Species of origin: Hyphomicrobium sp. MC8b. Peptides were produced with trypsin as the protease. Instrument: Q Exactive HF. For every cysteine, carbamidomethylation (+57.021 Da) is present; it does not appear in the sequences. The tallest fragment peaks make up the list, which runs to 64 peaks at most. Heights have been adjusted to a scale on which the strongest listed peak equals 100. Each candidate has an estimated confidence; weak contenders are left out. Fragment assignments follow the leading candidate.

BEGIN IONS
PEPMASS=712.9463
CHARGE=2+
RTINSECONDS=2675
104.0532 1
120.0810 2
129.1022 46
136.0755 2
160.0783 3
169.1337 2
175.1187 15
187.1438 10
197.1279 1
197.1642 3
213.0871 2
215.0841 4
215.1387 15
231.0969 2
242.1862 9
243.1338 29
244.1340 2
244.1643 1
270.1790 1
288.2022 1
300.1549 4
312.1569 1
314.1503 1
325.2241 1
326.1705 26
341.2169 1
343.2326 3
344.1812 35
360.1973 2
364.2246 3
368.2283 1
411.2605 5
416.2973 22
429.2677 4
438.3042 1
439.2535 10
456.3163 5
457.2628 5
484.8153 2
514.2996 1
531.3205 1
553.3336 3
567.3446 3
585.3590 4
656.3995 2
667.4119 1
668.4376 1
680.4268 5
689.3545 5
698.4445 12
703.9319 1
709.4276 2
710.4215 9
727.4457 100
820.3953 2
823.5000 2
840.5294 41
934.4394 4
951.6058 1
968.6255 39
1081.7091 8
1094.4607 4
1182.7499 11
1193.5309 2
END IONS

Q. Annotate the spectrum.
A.
175.1187	y1
288.2022	y2
416.2973	y3
531.3205	y4
727.4457	y6
364.2246	y6^2
840.5294	y7
968.6255	y8
484.8153	y8^2
1081.7091	y9
1182.7499	y10
656.3995	y11^2
243.1338	b2
344.1812	b3
457.2628	b4
585.3590	b5
698.4445	b6
514.2996	y4-17
709.4276	y6-18
710.4215	y6-17
823.5000	y7-17
951.6058	y8-17
326.1705	b3-18
439.2535	b4-18
567.3446	b5-18
680.4268	b6-18
215.1387	a2
429.2677	a4
703.9319	p-18^2
169.1337	PV-28 internal
197.1279	PV internal
213.0871	ET-18 internal
231.0969	ET internal
242.1862	IK internal
312.1569	PVD internal
325.2241	TIK-18 internal
343.2326	TIK internal
438.3042	KIPV internal
456.3163	TIKI internal
553.3336	PVDKI internal

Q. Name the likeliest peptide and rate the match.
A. IETIKIPVDKIR (very high, 99%)
Apparently also in the isolation window: MTVCNMSIEGGAR [z=2] - y4 360.1973, y7 689.3545, y8 820.3953, y9 934.4394, y11 1193.5309